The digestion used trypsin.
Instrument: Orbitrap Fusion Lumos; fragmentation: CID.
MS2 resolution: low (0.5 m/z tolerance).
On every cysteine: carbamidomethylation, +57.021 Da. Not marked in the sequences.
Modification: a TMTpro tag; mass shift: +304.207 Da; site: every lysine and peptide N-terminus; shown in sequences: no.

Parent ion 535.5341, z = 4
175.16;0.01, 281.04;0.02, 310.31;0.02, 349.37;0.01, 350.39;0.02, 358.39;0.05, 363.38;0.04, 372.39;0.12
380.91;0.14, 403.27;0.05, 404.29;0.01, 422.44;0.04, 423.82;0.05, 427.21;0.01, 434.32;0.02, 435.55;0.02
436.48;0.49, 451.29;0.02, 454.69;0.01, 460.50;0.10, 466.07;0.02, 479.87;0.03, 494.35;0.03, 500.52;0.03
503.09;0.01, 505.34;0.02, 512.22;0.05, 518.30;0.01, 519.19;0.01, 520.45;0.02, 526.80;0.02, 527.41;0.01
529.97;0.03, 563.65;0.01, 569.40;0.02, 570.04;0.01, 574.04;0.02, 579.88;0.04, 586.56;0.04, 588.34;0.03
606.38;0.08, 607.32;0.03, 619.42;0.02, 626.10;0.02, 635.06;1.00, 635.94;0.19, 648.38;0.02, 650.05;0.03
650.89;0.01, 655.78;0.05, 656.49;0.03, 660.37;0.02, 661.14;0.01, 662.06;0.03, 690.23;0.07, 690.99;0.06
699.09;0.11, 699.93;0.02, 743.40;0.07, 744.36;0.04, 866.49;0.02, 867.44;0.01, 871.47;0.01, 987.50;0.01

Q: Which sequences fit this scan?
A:
- EATHQPLGTRPEDVER (0.99)

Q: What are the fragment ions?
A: y3+ 403.27, y9++ 529.97, y10++ 586.56, y11++ 635.06, y12++ 699.09, b1+ 434.32, b3+ 606.38, b4+ 743.40, b4++ 372.39, b5++ 436.48, b3-H2O+ 588.34, y12-H2O+++ or b10-NH3+++ 460.50, y3+ isotope 404.29, b3+ isotope 607.32

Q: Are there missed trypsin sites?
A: It has none.

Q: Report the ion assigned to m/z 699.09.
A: The m/z 699.09 peak is y12++, meaning the last 12 residues (QPLGTRPEDVER), charge 2+.

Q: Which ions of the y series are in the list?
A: y3, y9, y10, y11 and y12.